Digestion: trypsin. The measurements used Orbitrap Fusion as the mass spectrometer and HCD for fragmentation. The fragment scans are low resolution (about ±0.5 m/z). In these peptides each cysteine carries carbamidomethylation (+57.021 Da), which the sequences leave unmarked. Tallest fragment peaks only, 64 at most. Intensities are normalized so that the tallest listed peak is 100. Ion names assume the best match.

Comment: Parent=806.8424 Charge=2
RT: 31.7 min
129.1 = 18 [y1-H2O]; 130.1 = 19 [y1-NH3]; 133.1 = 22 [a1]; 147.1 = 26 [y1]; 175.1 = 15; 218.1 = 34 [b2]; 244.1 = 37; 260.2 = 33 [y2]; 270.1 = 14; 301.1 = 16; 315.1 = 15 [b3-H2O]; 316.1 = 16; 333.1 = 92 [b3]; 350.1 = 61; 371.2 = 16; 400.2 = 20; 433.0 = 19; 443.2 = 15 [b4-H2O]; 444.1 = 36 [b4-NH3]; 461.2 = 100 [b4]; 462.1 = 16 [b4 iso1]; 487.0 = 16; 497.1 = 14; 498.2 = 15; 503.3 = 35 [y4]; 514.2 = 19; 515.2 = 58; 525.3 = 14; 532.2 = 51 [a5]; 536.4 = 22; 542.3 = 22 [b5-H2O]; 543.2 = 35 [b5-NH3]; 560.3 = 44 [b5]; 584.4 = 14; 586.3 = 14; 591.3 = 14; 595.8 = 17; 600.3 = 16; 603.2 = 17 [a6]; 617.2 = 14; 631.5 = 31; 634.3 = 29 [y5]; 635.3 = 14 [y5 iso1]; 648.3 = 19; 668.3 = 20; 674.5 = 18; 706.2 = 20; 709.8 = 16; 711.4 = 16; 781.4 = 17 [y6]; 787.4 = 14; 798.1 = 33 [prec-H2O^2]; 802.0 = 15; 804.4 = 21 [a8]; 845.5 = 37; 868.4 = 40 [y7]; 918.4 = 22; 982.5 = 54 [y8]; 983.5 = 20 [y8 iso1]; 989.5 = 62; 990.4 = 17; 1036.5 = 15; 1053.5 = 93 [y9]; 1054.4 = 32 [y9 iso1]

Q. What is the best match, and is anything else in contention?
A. CGDQVANSM(+15.99)MNEIK
Certainty: 90%
Lower-ranked matches: CGDQVANSMM(+15.99)NEIK - 10%

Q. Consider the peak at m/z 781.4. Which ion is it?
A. What appears at m/z 781.4 is y6, namely the last 6 residues (MMNEIK), charge 1+.

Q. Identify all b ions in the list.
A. b2, b3, b4 and b5.

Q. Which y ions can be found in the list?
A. y1, y2, y4, y5, y6, y7, y8 and y9.